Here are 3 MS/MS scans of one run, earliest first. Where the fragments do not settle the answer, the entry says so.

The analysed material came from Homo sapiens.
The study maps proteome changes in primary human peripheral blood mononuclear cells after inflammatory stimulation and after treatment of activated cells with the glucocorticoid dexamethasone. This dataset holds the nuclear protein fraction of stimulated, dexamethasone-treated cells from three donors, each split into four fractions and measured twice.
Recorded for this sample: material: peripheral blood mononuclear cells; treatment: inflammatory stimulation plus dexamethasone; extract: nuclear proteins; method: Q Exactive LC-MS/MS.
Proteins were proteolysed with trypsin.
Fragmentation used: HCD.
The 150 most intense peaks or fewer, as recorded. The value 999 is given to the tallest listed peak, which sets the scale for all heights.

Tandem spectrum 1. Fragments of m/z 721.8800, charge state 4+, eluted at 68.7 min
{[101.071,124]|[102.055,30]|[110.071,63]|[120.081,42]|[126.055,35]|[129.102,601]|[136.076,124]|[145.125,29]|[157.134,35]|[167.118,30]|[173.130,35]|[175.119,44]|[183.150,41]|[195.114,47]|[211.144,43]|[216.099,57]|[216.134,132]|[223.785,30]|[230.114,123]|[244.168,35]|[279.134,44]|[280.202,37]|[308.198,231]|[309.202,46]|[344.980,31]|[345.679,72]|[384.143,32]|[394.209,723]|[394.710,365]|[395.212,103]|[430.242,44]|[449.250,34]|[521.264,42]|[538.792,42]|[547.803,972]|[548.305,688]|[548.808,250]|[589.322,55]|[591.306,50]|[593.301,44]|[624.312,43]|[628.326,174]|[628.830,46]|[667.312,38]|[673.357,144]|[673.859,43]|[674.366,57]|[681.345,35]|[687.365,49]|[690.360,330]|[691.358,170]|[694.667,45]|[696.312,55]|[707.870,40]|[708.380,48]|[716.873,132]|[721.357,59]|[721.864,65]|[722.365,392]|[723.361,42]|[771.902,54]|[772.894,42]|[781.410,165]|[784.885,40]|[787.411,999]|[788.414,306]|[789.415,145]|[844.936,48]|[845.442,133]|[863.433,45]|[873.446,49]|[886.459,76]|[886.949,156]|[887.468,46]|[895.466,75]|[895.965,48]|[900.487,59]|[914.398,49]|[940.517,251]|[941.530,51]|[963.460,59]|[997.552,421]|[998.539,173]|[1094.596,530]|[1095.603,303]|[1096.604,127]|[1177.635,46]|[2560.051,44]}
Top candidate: VSKPSQLQAHTPASQQTPPLPPYASPR isolated at M+1
Match confidence: 0.45
Competing matches: VSKPSQLQAHTPASQ[+0.9840]QTPPLPPYASPR 0.40; other 0.15
Protein match: Paired amphipathic helix protein Sin3a (SIN3A, Q96ST3)
Protein's organism: Homo sapiens
Peak annotations, assuming the first: immonium Q (101.071), immonium H (110.071), immonium Y (136.076), PP-CO internal (167.118), y1 (175.119), PL-CO internal (183.150), PP internal (195.114), PL internal (211.144), SQ internal (216.099), SK internal (216.134), QT internal (230.114), PPL internal (308.198), PPL internal isotope (309.202), y6 2+ (345.679), y7 2+ (394.209), y7 2+ isotope (394.710), y7 2+ 2nd isotope (395.212), y4 (430.242), b13 3+ (449.250), b10 2+ (538.792), y10 2+ (547.803), y10 2+ isotope (548.305), y10 2+ 2nd isotope (548.808), b11 2+ (589.322), y5 (593.301), b13 2+ (673.357), b13 2+ isotope (673.859), b13 2+ 2nd isotope (674.366), y6 (690.360), y6 isotope (691.358), b14-H2O 2+ (707.870), b14-NH3 2+ (708.380), b14 2+ (716.873), b15-H2O 2+ (771.902), y7 (787.411), y7 isotope (788.414), y7 2nd isotope (789.415), b16 2+ (844.936), y16-NH3 2+ (845.442), b17-H2O 2+ (886.459), b17-NH3 2+ (886.949), b17 2+ (895.466), b17 2+ isotope (895.965), y8 (900.487), y9 (997.552), y10 (1094.596), y10 isotope (1095.603), y10 2nd isotope (1096.604), b11 (1177.635)

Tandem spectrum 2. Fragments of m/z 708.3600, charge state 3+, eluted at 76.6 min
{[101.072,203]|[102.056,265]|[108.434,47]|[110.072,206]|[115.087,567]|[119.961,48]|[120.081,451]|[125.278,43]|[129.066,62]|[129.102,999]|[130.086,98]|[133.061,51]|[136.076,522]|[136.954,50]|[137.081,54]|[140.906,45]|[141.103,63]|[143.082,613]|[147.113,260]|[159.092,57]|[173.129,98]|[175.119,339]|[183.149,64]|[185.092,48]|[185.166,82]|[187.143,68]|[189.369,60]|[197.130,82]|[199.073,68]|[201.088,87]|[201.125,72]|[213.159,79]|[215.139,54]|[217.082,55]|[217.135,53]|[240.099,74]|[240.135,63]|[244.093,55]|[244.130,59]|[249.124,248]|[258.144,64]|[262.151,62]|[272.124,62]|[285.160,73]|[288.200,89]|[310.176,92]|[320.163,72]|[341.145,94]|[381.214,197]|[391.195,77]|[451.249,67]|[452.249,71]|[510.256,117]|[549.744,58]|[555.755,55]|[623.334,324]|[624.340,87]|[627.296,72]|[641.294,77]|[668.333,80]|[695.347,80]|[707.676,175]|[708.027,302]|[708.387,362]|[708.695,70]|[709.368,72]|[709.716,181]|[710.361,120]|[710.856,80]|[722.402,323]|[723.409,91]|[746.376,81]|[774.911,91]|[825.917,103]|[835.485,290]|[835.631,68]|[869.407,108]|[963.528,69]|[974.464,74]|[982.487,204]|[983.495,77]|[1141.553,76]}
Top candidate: AAESIDQKNDSQLVIEAYK isolated at M+1
Match confidence: 0.90
Protein match: Formin-binding protein 1 (FNBP1, Q96RU3)
Protein's organism: Homo sapiens
Peak annotations: immonium Q (101.072), immonium E (102.056), a2 (115.087), y1-H2O (129.102), y1-NH3 (130.086), immonium Y (136.076), immonium Y isotope (137.081), b2 (143.082), y1 (147.113), a3 (244.130), b3 (272.124), y2 (310.176), b4-H2O (341.145), y3 (381.214), y4 (510.256), y5 (623.334), y5 isotope (624.340), precursor 3+ (708.027), y6 (722.402), y6 isotope (723.409), y14 2+ (825.917), y7 (835.485)

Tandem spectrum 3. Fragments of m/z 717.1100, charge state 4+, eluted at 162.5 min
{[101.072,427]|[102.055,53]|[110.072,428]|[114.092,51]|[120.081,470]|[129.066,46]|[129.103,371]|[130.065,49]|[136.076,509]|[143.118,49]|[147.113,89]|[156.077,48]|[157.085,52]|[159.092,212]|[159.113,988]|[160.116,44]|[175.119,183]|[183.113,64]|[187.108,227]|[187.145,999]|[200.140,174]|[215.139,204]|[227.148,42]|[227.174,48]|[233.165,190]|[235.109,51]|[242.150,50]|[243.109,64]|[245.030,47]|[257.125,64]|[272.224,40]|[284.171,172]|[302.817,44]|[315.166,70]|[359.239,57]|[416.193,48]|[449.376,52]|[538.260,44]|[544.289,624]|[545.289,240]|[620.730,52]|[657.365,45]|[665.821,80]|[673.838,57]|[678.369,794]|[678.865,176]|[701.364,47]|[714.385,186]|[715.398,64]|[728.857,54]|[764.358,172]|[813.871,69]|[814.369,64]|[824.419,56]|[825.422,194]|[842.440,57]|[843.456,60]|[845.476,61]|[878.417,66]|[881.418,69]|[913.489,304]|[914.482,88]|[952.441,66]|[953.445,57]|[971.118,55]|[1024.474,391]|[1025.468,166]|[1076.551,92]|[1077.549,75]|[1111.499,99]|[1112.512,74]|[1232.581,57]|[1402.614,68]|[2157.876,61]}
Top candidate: SVQFLIQHGFNFN[+0.9840]QQYAQGIPYHK
Match confidence: 0.20
Competing matches: SVQFLIQHGFN[+0.9840]FNQQYAQGIPYHK 0.20; SVQFLIQ[+0.9840]HGFNFNQQYAQGIPYHK 0.15; SVQFLIQHGFNFNQ[+0.9840]QYAQGIPYHK 0.15; other 0.30
Positional isomers that this scan does not fully resolve.
Peak annotations, assuming the first: immonium Q (101.072), immonium H (110.072), immonium F (120.081), y1-H2O (129.103), immonium Y (136.076), y1 (147.113), a2 (159.113), a2 isotope (160.116), b2 (187.108), LI internal (227.174), YA internal (235.109), IQ internal (242.150), QQ internal (257.125), y2 (284.171), b3 (315.166), y4 (544.289), y4 isotope (545.289), y5 (657.365), b12-NH3 2+ (701.364), y6 (714.385), y19 3+ (764.358), y7-NH3 (825.422), y7 (842.440), y8 (913.489), y9 (1076.551), y9 isotope (1077.549)